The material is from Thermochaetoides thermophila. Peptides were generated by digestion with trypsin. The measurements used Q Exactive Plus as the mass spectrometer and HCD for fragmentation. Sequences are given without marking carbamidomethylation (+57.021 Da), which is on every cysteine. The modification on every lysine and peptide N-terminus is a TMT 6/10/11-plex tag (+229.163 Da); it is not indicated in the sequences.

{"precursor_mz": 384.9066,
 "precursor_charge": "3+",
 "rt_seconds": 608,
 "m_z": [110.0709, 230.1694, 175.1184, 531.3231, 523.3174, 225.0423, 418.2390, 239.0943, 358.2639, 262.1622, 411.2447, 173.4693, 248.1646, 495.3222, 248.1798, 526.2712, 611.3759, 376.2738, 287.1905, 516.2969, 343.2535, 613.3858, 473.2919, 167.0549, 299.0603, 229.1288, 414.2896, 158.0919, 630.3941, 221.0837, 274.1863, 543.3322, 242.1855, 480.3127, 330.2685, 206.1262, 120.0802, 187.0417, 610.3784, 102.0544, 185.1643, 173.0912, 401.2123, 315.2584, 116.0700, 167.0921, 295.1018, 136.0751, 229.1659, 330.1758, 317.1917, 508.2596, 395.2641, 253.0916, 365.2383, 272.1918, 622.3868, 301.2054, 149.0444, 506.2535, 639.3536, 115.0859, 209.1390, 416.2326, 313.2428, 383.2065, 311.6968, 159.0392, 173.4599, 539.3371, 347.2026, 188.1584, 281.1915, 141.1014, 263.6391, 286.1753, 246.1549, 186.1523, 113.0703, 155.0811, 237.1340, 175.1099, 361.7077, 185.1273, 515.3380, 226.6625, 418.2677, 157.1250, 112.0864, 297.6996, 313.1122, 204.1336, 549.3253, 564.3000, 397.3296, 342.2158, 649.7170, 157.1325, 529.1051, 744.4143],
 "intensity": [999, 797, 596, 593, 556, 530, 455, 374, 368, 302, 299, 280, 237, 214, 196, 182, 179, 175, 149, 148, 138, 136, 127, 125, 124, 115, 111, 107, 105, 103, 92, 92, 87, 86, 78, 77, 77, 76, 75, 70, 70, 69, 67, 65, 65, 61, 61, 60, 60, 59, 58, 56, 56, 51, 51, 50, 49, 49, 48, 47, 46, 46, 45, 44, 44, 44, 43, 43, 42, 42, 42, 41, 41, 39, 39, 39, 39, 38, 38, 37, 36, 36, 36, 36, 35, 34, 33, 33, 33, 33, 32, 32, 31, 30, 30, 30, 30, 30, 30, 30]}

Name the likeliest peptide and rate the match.
GVHVIATAR
Est. probability: 0.99

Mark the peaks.
- Imm-H, 110.07
- Imm-R-NH3, 112.09
- y1-NH3, 158.09
- y1, 175.12
- y2-NH3, 229.13
- tag ion, 230.17
- y2, 246.15
- b3++, 262.16
- int IAT, 286.18
- b1, 287.19
- b4++, 311.70
- y3-NH3, 330.18
- y3, 347.20
- a2, 358.26
- y4-NH3, 401.21
- y4, 418.24
- a3, 495.32
- b3, 523.32
- y5, 531.32
- b4, 622.39
- y6, 630.39

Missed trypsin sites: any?
It has none.

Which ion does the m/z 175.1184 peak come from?
m/z 175.1184 corresponds to y1, i.e. the last residue (R), charge 1+.

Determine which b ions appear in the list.
b1, b3 and b4.